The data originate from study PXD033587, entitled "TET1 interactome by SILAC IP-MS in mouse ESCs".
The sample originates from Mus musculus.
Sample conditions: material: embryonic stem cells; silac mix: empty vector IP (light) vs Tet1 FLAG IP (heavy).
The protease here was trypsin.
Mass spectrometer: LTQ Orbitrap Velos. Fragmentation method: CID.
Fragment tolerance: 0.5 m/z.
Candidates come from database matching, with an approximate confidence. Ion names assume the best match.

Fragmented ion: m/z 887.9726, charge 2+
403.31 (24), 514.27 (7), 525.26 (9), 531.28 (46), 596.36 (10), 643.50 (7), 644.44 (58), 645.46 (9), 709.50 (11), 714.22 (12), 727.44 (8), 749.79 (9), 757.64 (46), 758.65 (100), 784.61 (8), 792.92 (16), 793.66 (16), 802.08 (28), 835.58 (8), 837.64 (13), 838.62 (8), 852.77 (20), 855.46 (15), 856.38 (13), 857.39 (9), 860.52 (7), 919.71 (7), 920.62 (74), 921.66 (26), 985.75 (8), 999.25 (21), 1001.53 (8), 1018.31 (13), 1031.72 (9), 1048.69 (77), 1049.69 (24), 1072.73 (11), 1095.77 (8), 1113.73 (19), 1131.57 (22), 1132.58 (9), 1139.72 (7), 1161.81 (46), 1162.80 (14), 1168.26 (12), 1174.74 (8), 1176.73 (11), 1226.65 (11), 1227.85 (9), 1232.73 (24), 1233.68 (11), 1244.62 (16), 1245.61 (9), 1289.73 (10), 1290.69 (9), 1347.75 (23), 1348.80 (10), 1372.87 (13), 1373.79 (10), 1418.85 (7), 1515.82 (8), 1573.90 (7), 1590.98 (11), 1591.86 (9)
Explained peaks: y3 (403.31) | y4-17 (514.27) | b6-18 (525.26) | y4 (531.28) | b7-18 (596.36) | y5 (644.44) | y5 isotope (645.46) | b8-18 (709.50) | b8 (727.44) | y6 (757.64) | y13^2 (758.65) | y14^2 (802.08) | y15^2 (852.77) | b9 (855.46) | y7 (920.62) | y7 isotope (921.66) | b10-17 (1001.53) | y8 (1048.69) | y8 isotope (1049.69) | b11-18 (1113.73) | b11 (1131.57) | b11 isotope (1132.58) | y9 (1161.81) | y9 isotope (1162.80) | b12-18 (1226.65) | y10 (1232.73) | y10 isotope (1233.68) | b12 (1244.62) | b12 isotope (1245.61) | y11 (1347.75) | y11 isotope (1348.80) | b13 (1372.87) | b13 isotope (1373.79) | y12 (1418.85) | y13 (1515.82) | b15-17 (1573.90) | b15 (1590.98) | b15 isotope (1591.86)
ID: ATSPADALQYLLQFAR(+10)
Estimated confidence: 0.99
Modifications: a heavy SILAC label on R16; Chemical formula: C74[13C]6H125N17[15N]4O24; Monoisotopic mass: 1773.9289 Da; Cleavages seen: 14 of 15; Organism: Mus musculus; Stretches of unproven order: F14-A15